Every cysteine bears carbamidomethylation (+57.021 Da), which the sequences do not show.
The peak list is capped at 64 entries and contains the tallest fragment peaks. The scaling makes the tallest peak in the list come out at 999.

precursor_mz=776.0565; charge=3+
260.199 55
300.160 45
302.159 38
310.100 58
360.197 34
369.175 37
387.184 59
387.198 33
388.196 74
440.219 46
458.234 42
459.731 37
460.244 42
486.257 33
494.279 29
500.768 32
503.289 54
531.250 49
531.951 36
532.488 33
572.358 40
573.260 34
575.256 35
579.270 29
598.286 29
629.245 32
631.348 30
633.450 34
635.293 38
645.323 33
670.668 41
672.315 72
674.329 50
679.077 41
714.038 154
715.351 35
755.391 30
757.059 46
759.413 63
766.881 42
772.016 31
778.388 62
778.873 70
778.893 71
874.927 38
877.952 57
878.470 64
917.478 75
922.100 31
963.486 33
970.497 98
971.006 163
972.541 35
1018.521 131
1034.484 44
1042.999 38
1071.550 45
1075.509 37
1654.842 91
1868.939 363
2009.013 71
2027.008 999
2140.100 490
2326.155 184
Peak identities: y2 = 260.20, b3 = 300.16, b4-H2O = 369.18, b4 = 387.18, b5-H2O = 440.22, b5 = 458.23, y4-NH3 = 486.26, y9-H2O++ = 500.77, y4 = 503.29, b6 = 573.26, b12++ = 598.29, y5 = 631.35, b7 = 672.32, y20+++ = 714.04, y6 = 759.41, y14++ = 778.39, y14++ iso1 = 778.89, y8 = 917.48, y18++ = 970.50, y18++ iso1 = 971.01, y9 = 1018.52, y15 = 1654.84, y17 = 1868.94, y19-H2O = 2009.01, y19 = 2027.01, y20 = 2140.10, precursor = 2326.16
Peptide: GEISADVVSAHELTSAQQNELK (0.99)
Mods: none | Elemental formula: C97H160N28O38 | Mass error: +1.2 ppm | Share of listed intensity explained: 70% | Bonds covered: 14 of 21 | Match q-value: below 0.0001 | From protein: ATP synthase subunit delta (atpH, Q57B85) | Position in protein: 112-133 | Observed mass: 2325.148 Da | Order not shown by the fragments: G1-E2, S9-E12, S15-A16, N19-E20, L21-K22

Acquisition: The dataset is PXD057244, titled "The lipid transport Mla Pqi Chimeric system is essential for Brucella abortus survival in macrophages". Taxonomy: Brucella abortus. The sample: material: cell lysate; extract: Strep-tag affinity pull-down of MpcA (MagStrep XT beads). For digestion, trypsin was used. Run on timsTOF Pro.